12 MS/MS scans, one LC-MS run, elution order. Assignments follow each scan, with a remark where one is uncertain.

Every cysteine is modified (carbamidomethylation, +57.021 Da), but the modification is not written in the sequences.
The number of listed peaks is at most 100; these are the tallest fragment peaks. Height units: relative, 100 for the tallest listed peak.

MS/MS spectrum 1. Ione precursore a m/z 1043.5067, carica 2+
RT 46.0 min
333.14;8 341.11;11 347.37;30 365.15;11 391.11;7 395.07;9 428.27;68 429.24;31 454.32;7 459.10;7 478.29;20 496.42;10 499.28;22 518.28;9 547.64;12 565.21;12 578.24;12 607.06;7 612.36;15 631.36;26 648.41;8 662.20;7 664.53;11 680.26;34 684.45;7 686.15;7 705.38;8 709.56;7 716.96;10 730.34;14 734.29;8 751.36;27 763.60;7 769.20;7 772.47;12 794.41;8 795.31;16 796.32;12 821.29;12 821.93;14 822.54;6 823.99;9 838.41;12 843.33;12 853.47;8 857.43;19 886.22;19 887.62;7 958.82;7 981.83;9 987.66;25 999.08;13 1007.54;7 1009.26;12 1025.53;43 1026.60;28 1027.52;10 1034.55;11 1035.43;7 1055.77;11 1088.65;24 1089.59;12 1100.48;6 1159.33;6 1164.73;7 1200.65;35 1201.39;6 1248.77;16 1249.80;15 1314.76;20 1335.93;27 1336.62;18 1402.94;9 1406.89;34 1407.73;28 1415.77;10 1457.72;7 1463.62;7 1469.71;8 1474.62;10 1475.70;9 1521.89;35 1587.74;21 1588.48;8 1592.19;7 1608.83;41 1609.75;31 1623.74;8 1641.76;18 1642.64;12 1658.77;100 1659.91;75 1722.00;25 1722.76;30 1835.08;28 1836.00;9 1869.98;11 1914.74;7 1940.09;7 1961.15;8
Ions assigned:
- y4, 428.27
- y5, 499.28
- y6, 612.36
- y7, 772.47
- y9, 987.66
- y10, 1088.65
- y11, 1248.77
- y12, 1335.93
- y13, 1406.89
- y14, 1521.89
- y15, 1608.83
- y16, 1722.00
- y17, 1835.08
- b3, 365.15
- b4, 478.29
- b5, 565.21
- b6, 680.26
- b7, 751.36
- b8, 838.41
- b11, 1200.65
- b12, 1314.76
- b13, 1474.62
- b14, 1587.74
- b14²⁺, 794.41
- b15, 1658.77
- b18, 1940.09
- b3-H2O, 347.37
- b7-NH3, 734.29
- b13-NH3, 1457.72
- b15-NH3, 1641.76
- precursor-H2O²⁺, 1034.55
- y10+i, 1089.59
- y11+i, 1249.80
- y13+i, 1407.73
- b13+i, 1475.70
- y15+i, 1609.75
- b15-NH3+i, 1642.64
- b15+i, 1659.91
- y17+i, 1836.00
Potential peptides: {"HNIISN[Deamidated]ASCTTNCLAPLAK": "98%"}
Formula: C86H144N26O30S2 | Theoretical neutral mass: 2084.9983 Da | Explained intensity: 58% | Bond coverage: 15 of 18 | Protein: Glyceraldehyde-3-phosphate dehydrogenase (H641_06730, U1EWK7)

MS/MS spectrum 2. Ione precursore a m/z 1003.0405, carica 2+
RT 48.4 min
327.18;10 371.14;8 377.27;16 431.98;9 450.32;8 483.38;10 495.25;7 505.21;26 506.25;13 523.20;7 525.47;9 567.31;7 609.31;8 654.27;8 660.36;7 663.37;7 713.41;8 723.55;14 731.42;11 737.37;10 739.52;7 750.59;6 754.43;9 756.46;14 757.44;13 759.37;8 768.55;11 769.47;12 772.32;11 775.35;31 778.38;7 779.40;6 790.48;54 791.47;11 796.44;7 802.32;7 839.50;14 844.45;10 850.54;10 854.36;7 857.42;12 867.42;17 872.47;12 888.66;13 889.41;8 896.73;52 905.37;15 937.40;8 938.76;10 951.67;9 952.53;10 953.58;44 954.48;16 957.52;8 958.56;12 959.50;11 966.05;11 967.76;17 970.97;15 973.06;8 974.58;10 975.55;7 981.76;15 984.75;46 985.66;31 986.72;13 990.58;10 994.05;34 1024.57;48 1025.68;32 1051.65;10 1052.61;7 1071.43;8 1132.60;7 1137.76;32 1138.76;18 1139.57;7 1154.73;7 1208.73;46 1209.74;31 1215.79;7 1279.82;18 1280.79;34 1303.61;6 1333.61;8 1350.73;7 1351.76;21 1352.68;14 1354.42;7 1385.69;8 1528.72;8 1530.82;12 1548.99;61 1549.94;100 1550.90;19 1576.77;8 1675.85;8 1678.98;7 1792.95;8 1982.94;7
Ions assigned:
- y3, 377.27
- y4, 505.21
- y7, 790.48
- y8, 953.58
- y9, 1024.57
- y10, 1137.76
- y11, 1208.73
- y12, 1279.82
- y13, 1350.73
- y15, 1548.99
- y15²⁺, 775.35
- y17²⁺, 896.73
- b3, 327.18
- b6, 654.27
- b8, 796.44
- b9, 867.42
- b11, 1051.65
- b8-H2O, 778.38
- b9-NH3, 850.54
- a8, 768.55
- y16²⁺ or a9, 839.50
- y7+i, 791.47
- y8+i, 954.48
- y9+i, 1025.68
- b11+i, 1052.61
- y10+i, 1138.76
- y11+i, 1209.74
Potential peptides: {"IVNEPTAAALAYGLDKTEK with an M+1 precursor": "99%"}
Formula: C89H146N22O30 | Theoretical neutral mass: 2003.0575 Da | Explained intensity: 42% | Bond coverage: 12 of 18 | Protein: Chaperone protein DnaK (dnaK, U1FCX6)

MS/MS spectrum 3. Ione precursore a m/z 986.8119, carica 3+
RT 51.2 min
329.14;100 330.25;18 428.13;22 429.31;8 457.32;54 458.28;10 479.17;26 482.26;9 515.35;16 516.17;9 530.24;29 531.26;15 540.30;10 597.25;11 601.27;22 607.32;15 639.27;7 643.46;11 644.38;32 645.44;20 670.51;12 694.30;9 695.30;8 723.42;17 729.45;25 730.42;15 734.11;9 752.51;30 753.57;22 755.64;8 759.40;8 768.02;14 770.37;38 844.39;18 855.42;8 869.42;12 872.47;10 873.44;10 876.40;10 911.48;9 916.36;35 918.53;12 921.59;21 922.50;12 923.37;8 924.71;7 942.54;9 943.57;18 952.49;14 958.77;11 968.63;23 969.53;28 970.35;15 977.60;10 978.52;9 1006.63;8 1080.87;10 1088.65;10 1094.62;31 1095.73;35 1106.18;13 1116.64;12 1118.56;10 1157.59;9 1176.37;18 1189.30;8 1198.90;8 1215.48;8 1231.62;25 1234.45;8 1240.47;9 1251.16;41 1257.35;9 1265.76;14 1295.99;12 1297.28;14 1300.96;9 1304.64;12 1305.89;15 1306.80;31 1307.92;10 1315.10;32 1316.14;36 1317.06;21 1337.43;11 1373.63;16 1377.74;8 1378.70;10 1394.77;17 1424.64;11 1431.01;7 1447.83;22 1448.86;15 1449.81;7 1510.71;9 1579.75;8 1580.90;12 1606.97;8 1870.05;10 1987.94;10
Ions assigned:
- y4, 530.24
- y5, 601.27
- y6, 729.45
- y7, 844.39
- y9, 1088.65
- y12, 1447.83
- y13²⁺, 768.02
- y19²⁺, 1094.62
- y21²⁺, 1240.47
- y23²⁺, 1373.63
- y23³⁺, 916.36
- b4, 479.17
- b5, 607.32
- b6, 770.37
- b12, 1424.64
- b21²⁺, 1215.48
- b15-H2O²⁺, 869.42
- y6+i, 730.42
- y12+i, 1448.86
Potential peptides: {"VLHEKYPELN[Deamidated]EASPFDMIDKAPEER": "45%", "VLHEKYPELNEASPFDMIDKAPEER with an M+1 precursor": "30%"}
The 1 Da shift has two readings: isotope or deamidation.

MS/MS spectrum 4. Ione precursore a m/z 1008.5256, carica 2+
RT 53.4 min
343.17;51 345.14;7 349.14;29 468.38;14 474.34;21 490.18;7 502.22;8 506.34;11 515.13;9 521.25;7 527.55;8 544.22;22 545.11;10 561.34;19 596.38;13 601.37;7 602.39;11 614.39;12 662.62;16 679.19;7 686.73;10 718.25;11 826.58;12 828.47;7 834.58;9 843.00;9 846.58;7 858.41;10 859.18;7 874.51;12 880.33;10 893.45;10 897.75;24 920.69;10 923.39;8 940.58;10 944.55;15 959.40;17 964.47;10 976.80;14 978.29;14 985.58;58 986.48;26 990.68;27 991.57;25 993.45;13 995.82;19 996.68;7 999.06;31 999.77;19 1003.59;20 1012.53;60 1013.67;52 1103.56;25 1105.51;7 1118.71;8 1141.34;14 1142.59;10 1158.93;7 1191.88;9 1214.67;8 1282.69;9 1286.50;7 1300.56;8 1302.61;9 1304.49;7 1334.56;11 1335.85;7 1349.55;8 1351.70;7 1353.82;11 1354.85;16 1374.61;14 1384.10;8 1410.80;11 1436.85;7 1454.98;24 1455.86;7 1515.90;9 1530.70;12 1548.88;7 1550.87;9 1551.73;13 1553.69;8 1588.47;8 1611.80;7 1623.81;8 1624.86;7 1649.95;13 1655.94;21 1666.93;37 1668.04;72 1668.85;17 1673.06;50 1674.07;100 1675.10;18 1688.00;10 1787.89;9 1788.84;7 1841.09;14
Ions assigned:
- y3, 349.14
- y5, 561.34
- y6, 662.62
- y8, 874.51
- y9, 1003.59
- y9²⁺, 502.22
- y10, 1118.71
- y12, 1302.61
- y16, 1673.06
- y17, 1787.89
- b3, 343.17
- b6, 614.39
- b8, 826.58
- b9, 897.75
- b10, 1012.53
- b13, 1353.82
- b14, 1454.98
- b15, 1551.73
- b16, 1666.93
- b18, 1841.09
- y5-NH3, 544.22
- y16-NH3, 1655.94
- b6-H2O, 596.38
- b13-H2O, 1335.85
- b14-H2O, 1436.85
- b16-NH3, 1649.95
- precursor-H2O²⁺, 999.06
- y5-NH3+i, 545.11
- b14+i, 1455.86
- y17+i, 1788.84
Potential peptides: {"RADGTIVLADEVLTPDSSR with an M+1 precursor": "99%"}
Formula: C84H143N25O32 | Theoretical neutral mass: 2014.0331 Da | Explained intensity: 36% | Bond coverage: 13 of 18

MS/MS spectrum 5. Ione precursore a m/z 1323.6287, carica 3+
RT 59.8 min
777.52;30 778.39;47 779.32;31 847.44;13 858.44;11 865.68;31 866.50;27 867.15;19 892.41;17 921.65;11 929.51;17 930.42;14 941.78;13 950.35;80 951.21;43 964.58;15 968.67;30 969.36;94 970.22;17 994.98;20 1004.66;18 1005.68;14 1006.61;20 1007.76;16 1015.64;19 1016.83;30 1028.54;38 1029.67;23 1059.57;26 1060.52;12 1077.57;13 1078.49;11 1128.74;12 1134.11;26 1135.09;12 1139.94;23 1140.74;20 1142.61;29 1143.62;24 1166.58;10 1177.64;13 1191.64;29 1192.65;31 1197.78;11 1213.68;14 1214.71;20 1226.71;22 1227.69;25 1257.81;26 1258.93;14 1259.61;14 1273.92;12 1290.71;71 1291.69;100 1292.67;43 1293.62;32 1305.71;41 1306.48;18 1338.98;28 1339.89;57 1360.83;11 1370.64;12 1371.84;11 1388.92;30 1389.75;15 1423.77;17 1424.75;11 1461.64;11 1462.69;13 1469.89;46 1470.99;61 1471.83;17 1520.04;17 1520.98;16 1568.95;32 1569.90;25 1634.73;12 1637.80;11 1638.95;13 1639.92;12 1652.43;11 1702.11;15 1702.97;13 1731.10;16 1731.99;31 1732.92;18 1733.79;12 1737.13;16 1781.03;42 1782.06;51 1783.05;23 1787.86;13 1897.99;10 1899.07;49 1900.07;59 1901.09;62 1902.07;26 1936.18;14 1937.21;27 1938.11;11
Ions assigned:
- y7, 777.52
- y8, 892.41
- y10, 1142.61
- y11, 1213.68
- y12, 1360.83
- y16, 1731.10
- y18, 1899.07
- y18²⁺, 950.35
- y21²⁺, 1139.94
- y25²⁺, 1338.98
- y27²⁺, 1469.89
- b8, 858.44
- b9, 929.51
- b10, 1028.54
- b11, 1191.64
- b12, 1290.71
- b33²⁺, 1731.99
- b10+i, 1029.67
- y10+i, 1143.62
- y18+i, 1900.07
Potential peptides: {"GHSITSM[Oxidation]QAVYVPADDYTDPAPATTFAHLDATTELSR with an M+3 precursor": "99%"}
Formula: C172H261N45O61S | Theoretical neutral mass: 3964.8425 Da | Explained intensity: 26% | Bond coverage: 14 of 36 | Protein: ATP synthase subunit beta (atpD, U1F213)

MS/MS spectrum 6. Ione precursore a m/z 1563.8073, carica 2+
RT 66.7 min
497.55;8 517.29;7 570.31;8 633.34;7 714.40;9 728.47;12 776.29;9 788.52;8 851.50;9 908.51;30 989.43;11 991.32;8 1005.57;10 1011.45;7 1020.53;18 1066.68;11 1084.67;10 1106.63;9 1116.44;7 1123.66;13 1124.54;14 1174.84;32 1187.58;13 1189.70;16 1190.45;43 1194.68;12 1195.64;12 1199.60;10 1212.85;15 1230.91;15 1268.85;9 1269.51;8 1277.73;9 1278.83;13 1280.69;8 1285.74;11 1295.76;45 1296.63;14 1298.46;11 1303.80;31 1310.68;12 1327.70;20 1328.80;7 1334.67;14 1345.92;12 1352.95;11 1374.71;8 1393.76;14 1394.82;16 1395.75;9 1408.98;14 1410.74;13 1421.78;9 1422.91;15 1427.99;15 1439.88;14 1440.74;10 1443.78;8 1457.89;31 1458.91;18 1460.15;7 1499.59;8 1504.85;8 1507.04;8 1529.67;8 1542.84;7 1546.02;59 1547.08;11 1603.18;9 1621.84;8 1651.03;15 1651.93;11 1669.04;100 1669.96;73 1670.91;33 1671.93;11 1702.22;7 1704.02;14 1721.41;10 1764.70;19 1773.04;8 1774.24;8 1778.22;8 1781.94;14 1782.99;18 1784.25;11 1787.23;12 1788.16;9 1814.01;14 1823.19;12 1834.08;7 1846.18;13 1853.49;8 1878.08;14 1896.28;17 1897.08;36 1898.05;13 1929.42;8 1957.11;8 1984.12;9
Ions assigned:
- y7, 851.50
- y8, 908.51
- y10, 1066.68
- y11, 1123.66
- y12, 1194.68
- y13, 1295.76
- y14, 1408.98
- y16, 1669.04
- y17, 1781.94
- y18, 1897.08
- b9, 989.43
- b11, 1230.91
- b12, 1345.92
- y11-NH3, 1106.63
- y13-H2O, 1277.73
- y16-H2O, 1651.03
- b11-H2O, 1212.85
- b12-H2O, 1327.70
- b16-H2O, 1814.01
- y24²⁺ or y13-NH3, 1278.83
- y13+i, 1296.63
- y16-H2O+i, 1651.93
- y16+i, 1669.96
- y17+i, 1782.99
- y18+i, 1898.05
Potential peptides: {"IELSQTSETQIN[Deamidated]LPYITAGSAGPLHLDEK": "75%", "IELSQTSETQINLPYITAGSAGPLHLDEK with an M+1 precursor": "10%"}
The 1 Da shift has two readings: isotope or deamidation.
Protein: Chaperone protein DnaK (dnaK, U1FCX6)

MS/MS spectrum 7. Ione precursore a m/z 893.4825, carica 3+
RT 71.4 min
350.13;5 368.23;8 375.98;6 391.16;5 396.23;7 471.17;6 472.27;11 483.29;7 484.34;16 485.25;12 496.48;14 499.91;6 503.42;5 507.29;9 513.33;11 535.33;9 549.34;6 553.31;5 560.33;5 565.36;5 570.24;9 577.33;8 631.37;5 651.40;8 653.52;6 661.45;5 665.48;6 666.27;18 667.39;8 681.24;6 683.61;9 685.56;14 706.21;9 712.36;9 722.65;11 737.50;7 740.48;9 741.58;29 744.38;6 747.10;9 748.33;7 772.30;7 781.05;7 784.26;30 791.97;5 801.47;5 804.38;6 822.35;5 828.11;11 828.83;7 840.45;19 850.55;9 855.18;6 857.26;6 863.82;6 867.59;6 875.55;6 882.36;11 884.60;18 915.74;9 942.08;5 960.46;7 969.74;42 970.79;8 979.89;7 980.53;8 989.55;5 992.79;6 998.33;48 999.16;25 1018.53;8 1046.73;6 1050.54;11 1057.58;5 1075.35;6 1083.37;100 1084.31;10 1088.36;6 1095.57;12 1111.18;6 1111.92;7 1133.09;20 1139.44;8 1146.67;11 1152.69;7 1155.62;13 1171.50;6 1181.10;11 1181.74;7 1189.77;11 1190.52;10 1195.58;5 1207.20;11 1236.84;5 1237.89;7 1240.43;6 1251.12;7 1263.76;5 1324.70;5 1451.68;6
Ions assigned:
- y10, 1181.74
- y15²⁺, 840.45
- y18²⁺, 969.74
- y19²⁺, 998.33
- y21²⁺, 1083.37
- y22²⁺, 1133.09
- y23²⁺, 1189.77
- b5, 513.33
- b6, 570.24
- b8, 740.48
- b10, 884.60
- y7-NH3, 801.47
- b4-H2O, 396.23
- b6-NH3, 553.31
- b12-NH3, 1095.57
- a8, 712.36
- b15²⁺ or b7, 683.61
Potential peptides: {"TVVNVGIGGSDLGPVMAYEALKPYVK with an M+1 precursor": "90%"}
Formula: C122H197N29O36S | Theoretical neutral mass: 2676.4197 Da | Explained intensity: 33% | Bond coverage: 9 of 25 | Protein: Glucose-6-phosphate isomerase (pgi, A0A9X5R2Z1)

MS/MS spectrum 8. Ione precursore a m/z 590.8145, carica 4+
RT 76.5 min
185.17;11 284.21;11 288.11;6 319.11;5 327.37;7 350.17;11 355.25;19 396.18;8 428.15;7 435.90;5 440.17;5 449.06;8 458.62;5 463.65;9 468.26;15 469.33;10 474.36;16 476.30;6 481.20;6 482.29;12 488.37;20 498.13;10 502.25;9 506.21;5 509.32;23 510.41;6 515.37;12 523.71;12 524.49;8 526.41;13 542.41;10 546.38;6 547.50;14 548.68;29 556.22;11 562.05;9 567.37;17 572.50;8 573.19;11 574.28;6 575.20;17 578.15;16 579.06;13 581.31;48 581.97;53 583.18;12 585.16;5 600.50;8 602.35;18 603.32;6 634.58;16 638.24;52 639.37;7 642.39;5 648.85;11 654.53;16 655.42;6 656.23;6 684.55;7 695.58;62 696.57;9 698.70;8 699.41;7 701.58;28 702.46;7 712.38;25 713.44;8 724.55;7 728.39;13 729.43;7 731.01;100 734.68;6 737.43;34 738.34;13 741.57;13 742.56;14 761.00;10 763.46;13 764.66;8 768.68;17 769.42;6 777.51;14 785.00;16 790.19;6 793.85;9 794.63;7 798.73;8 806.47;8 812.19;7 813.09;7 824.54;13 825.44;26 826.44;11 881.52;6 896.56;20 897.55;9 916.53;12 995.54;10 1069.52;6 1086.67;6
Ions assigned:
- y3, 355.25
- y11²⁺, 581.31
- y13²⁺, 695.58
- y16³⁺, 575.20
- y20³⁺, 731.01
- b4, 396.18
- b5, 509.32
- b7, 737.43
- b8, 824.54
- b11²⁺, 600.50
- b8-H2O, 806.47
- b10-NH3, 1069.52
- b6 or y12²⁺, 638.24
- y21³⁺ or y14²⁺, 768.68
- b5+i, 510.41
- b7+i, 738.34
Potential peptides: {"GIPQIEVSFDIDAN[Deamidated]GIVHVHAK": "85%"}
Formula: C106H166N28O33 | Theoretical neutral mass: 2359.2172 Da | Explained intensity: 32% | Bond coverage: 9 of 21 | Protein: Chaperone protein DnaK (dnaK, U1FCX6)

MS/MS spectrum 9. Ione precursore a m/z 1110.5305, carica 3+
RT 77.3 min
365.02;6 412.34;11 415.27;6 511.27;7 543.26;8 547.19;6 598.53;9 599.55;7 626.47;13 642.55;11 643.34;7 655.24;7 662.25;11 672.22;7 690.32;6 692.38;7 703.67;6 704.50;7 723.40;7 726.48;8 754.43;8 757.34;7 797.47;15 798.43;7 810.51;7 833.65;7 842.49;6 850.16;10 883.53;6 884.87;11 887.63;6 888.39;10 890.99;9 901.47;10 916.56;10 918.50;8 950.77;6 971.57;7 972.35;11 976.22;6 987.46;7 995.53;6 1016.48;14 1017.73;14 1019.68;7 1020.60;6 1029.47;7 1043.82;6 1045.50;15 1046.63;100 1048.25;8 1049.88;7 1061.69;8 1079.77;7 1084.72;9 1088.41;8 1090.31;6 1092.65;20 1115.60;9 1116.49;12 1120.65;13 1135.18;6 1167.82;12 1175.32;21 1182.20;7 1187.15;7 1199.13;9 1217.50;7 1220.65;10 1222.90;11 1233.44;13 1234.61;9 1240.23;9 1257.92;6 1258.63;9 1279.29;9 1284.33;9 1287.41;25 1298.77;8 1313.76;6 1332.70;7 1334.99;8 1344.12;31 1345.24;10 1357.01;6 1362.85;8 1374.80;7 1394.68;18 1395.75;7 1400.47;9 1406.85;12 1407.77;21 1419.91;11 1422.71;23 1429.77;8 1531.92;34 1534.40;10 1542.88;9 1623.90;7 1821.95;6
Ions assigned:
- y7, 901.47
- y8, 1016.48
- y9, 1115.60
- y12, 1406.85
- y18²⁺, 1048.25
- y21²⁺, 1222.90
- y24²⁺, 1344.12
- b3, 415.27
- b4, 543.26
- b5, 642.55
- b6, 757.34
- b16, 1821.95
- b27²⁺, 1534.40
- y7-H2O, 883.53
- b23-H2O²⁺, 1279.29
- b14²⁺ or b7-NH3, 797.47
- b9 or y26³⁺, 972.35
Potential peptides: {"MPWQVDGASYVLN[Deamidated]MIDTPGHVDFTYEVSR with an M+1 precursor": "65%", "MPWQVDGASYVLNMIDTPGHVDFTYEVSR with an M+2 precursor": "25%"}
The 1 Da shift has two readings: isotope or deamidation.
Protein: Elongation factor 4 (lepA, U1FA64)

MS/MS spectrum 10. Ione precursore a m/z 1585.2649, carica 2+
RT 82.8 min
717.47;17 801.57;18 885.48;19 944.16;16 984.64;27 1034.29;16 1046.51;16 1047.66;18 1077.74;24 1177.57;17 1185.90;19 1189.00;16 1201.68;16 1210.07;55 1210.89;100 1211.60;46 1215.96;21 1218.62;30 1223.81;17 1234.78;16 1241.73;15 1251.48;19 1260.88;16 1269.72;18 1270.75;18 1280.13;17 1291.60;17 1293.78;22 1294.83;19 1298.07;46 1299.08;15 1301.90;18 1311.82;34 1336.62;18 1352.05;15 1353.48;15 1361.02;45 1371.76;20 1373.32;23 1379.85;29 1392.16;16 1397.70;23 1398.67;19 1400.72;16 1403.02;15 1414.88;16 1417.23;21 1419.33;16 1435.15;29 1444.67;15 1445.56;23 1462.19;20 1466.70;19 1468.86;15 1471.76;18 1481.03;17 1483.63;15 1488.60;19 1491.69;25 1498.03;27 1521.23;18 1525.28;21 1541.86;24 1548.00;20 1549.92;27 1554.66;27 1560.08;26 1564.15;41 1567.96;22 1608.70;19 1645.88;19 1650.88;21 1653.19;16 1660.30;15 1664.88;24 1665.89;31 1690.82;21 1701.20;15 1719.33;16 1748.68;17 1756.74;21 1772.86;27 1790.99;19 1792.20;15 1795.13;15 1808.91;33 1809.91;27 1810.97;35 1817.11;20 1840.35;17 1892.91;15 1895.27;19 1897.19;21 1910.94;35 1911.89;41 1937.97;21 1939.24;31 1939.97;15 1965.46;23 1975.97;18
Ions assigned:
- y6, 717.47
- y9, 1046.51
- y10, 1177.57
- y12, 1379.85
- y14, 1608.70
- y15, 1665.89
- y17, 1809.91
- y18, 1910.94
- y24²⁺, 1298.07
- b8, 885.48
- b9, 984.64
- b17, 1790.99
- y18-H2O, 1892.91
- b11-H2O, 1241.73
- b13-NH3, 1400.72
- b16-NH3, 1645.88
- y17+i, 1810.97
- y18+i, 1911.89
Potential peptides: {"LDAEFPLVVFQTGSGTQSN[Deamidated]MNTNEVISNR": "55%"}

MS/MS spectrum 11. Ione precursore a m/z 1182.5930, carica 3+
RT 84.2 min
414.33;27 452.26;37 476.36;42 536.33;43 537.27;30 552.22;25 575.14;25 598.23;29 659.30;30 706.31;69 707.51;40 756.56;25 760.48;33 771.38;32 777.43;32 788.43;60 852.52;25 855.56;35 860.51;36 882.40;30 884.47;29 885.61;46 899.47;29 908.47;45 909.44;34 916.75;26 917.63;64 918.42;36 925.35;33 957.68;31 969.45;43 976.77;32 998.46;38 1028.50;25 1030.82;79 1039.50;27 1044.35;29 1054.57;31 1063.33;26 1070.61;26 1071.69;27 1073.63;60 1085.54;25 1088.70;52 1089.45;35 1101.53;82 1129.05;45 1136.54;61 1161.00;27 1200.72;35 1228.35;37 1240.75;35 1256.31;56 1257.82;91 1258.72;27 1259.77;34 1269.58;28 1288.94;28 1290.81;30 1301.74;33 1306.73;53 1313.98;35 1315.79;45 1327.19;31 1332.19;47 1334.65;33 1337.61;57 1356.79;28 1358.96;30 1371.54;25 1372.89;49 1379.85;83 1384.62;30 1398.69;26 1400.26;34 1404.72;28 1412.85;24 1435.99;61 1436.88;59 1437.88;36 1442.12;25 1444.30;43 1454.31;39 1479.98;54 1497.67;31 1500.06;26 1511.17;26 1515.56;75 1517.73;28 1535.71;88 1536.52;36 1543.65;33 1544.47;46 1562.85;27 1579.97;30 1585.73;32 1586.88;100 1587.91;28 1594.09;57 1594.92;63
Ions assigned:
- y21²⁺, 1136.54
- y23²⁺, 1228.35
- y26²⁺, 1379.85
- y27²⁺, 1444.30
- y28²⁺, 1479.98
- y29²⁺, 1515.56
- b7, 659.30
- b8, 788.43
- b16, 1586.88
- y20-H2O²⁺, 1070.61
- b16+i, 1587.91
Potential peptides: {"NMITGAAQ[Deamidated]MDGAILVVAATDGPM[Oxidation]PQTHEHVLLAR": "85%"}
Formula: C151H249N43O49S3 | Theoretical neutral mass: 3544.7476 Da | Explained intensity: 15% | Bond coverage: 7 of 33 | Protein: Elongation factor Tu (tuf, U1G9Y4)

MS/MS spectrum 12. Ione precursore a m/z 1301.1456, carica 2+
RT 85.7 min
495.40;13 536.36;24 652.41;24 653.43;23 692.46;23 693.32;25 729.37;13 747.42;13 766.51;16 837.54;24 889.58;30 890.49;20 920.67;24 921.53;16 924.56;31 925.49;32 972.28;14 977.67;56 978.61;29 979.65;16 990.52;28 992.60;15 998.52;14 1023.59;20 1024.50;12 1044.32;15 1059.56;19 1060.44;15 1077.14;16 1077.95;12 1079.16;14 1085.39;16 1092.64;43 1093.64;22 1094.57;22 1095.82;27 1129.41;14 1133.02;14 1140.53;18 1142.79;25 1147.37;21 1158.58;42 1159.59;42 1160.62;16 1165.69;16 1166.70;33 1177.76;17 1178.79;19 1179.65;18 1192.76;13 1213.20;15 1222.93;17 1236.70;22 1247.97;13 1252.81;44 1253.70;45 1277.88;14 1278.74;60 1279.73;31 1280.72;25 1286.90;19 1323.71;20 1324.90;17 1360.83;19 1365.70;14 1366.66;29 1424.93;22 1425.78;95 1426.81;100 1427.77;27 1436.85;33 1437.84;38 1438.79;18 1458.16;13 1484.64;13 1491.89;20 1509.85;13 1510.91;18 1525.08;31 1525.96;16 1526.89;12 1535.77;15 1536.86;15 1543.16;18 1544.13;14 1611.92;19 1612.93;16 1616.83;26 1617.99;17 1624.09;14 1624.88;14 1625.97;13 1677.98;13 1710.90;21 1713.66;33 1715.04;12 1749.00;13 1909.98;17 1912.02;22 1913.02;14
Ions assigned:
- y4, 536.36
- y6, 692.46
- y8, 920.67
- y9, 977.67
- y10, 1092.64
- y11, 1278.74
- y12, 1425.78
- y13, 1525.08
- y14, 1611.92
- y17, 1912.02
- b9, 889.58
- b10, 990.52
- b13, 1323.71
- b14, 1509.85
- b18, 1909.98
- b11-H2O, 1059.56
- b14-H2O, 1491.89
- b9+i, 890.49
- y8+i, 921.53
- y9+i, 978.61
- b11-H2O+i, 1060.44
- y10+i, 1093.64
- y11+i, 1279.73
- b13+i, 1324.90
- y12+i, 1426.81
- y13+i, 1525.96
- y14+i, 1612.93
- y17+i, 1913.02
Potential peptides: {"AYAAAIEQATSVFWN[Deamidated]GPMGVFEIK": "90%"}
Formula: C121H177N27O35S | Theoretical neutral mass: 2600.2621 Da | Explained intensity: 37% | Bond coverage: 11 of 23 | Protein: Phosphoglycerate kinase (pgk, U1F9C7)

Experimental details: Organism of origin: Cutibacterium granulosum DSM 20700. Digestion enzyme: trypsin. How were the spectra acquired? On Orbitrap Fusion Lumos, using CID. Fragment tolerance: 0.5 m/z.